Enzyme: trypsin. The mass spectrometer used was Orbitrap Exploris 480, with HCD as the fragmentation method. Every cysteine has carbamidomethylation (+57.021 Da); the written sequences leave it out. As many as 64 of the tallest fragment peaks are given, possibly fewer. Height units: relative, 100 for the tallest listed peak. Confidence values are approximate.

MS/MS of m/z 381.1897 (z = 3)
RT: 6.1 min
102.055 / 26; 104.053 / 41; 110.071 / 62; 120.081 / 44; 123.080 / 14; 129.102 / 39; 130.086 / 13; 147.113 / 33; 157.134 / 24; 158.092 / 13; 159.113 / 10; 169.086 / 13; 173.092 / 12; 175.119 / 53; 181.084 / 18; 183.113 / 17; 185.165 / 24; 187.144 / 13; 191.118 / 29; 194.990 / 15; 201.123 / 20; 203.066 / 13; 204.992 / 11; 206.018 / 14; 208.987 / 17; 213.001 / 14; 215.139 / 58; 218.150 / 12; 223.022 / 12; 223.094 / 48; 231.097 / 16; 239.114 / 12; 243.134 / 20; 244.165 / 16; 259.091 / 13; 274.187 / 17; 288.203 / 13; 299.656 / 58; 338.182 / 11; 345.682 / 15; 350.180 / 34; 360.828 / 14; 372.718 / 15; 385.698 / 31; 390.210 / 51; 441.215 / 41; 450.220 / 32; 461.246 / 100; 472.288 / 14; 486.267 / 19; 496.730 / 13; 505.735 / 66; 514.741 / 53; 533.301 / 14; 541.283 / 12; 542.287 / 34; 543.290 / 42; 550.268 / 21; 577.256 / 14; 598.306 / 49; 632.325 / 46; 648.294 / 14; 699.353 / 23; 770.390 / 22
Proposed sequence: IEEATHAGSAR
Reliability: 0.99
Molecular formula: C46H76N16O18
Calculated monoisotopic mass: 1140.5523 Da
Error: -4.4 ppm
Explained intensity: 50%
Bond coverage: 8 of 10
Measured neutral mass: 1140.547 Da
Matched peaks:
102.055 / 26 = Imm-E; 104.053 / 41 = none; 110.071 / 62 = Imm-H; 120.081 / 44 = none; 123.080 / 14 = none; 129.102 / 39 = none; 130.086 / 13 = none; 147.113 / 33 = none; 157.134 / 24 = none; 158.092 / 13 = y1-NH3+; 159.113 / 10 = none; 169.086 / 13 = none; 173.092 / 12 = internal AT; 175.119 / 53 = y1+; 181.084 / 18 = none; 183.113 / 17 = none; 185.165 / 24 = none; 187.144 / 13 = none; 191.118 / 29 = none; 194.990 / 15 = none; 201.123 / 20 = none; 203.066 / 13 = none; 204.992 / 11 = none; 206.018 / 14 = none; 208.987 / 17 = none; 213.001 / 14 = none; 215.139 / 58 = a2+; 218.150 / 12 = none; 223.022 / 12 = none; 223.094 / 48 = none; 231.097 / 16 = internal EE-CO; 239.114 / 12 = internal TH; 243.134 / 20 = b2+; 244.165 / 16 = none; 259.091 / 13 = internal EE; 274.187 / 17 = none; 288.203 / 13 = none; 299.656 / 58 = y6++; 338.182 / 11 = none; 345.682 / 15 = none; 350.180 / 34 = y7++; 360.828 / 14 = none; 372.718 / 15 = none; 385.698 / 31 = y8++; 390.210 / 51 = y4+; 441.215 / 41 = y9-H2O++; 450.220 / 32 = y9++; 461.246 / 100 = y5+; 472.288 / 14 = none; 486.267 / 19 = none; 496.730 / 13 = none; 505.735 / 66 = y10-H2O++; 514.741 / 53 = y10++; 533.301 / 14 = none; 541.283 / 12 = none; 542.287 / 34 = none; 543.290 / 42 = none; 550.268 / 21 = none; 577.256 / 14 = none; 598.306 / 49 = y6+; 632.325 / 46 = none; 648.294 / 14 = none; 699.353 / 23 = y7+; 770.390 / 22 = y8+